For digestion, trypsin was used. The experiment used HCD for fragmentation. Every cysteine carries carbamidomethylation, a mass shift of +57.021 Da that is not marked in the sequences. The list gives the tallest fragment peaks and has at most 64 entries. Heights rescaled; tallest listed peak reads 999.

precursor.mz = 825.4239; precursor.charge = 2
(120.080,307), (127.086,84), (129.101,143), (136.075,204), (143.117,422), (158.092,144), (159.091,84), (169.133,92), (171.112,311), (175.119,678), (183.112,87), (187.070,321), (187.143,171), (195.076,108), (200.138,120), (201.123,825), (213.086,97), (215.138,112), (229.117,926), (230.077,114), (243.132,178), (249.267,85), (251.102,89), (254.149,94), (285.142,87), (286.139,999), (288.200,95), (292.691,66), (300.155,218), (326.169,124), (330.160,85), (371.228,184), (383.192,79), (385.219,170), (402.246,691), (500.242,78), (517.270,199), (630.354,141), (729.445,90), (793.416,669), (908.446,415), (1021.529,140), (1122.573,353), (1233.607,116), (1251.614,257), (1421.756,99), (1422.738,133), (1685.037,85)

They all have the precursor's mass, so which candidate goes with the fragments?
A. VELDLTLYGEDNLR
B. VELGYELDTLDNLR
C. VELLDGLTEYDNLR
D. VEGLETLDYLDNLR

VEGLETLDYLDNLR, labeled D. The counts of b and y ions that match are 5 for A, 7 for B, 5 for C and 12 for D.

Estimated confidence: 99%
Peak assignments: immonium Y = 136.075; int GL-CO = 143.117; y1-NH3 = 158.092; int GL = 171.112; y1 = 175.119; int EG = 187.070; int TL-CO = 187.143; a2 = 201.123; int TL = 215.138; b2 = 229.117; int DN = 230.077; int LE = 243.132; b3 = 286.139; y2 = 288.200; int EGL = 300.155; y3-NH3 = 385.219; y3 = 402.246; y4-NH3 = 500.242; y4 = 517.270; y5 = 630.354; y6 = 793.416; y7 = 908.446; y8 = 1021.529; y9 = 1122.573; y10-H2O = 1233.607; y10 = 1251.614